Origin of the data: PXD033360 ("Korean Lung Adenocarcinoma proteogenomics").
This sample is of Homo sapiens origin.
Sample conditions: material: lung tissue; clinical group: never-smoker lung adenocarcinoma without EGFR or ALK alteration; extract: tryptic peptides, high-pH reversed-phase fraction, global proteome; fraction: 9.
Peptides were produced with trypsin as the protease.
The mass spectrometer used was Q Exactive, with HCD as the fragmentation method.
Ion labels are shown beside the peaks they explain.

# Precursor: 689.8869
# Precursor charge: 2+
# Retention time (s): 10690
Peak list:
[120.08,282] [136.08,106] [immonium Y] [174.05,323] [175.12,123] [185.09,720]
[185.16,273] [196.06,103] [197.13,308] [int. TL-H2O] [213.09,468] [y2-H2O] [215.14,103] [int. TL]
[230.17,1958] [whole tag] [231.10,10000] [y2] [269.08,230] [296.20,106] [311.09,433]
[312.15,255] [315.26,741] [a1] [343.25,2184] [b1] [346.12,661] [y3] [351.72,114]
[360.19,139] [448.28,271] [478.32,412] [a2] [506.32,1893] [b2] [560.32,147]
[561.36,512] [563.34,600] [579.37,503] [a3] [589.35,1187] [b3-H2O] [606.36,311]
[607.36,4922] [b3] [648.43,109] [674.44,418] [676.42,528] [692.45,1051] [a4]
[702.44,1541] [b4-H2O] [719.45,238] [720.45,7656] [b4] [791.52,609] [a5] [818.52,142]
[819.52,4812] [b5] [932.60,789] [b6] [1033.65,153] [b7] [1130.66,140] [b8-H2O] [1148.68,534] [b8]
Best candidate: (+229.16)-LYTLVLTDPD
P(correct): 99%
Could also be: nothing close
Formula: C61[13C]4H104N11[15N]O20 | Intensity explained: 87% | Cleavages seen: 8 of 9 | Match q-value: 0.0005 | Source protein: Phosphatidylethanolamine-binding protein 1 (PEBP1, P30086) | Residues: 63-72 | Cleavage: one end was not made by the enzyme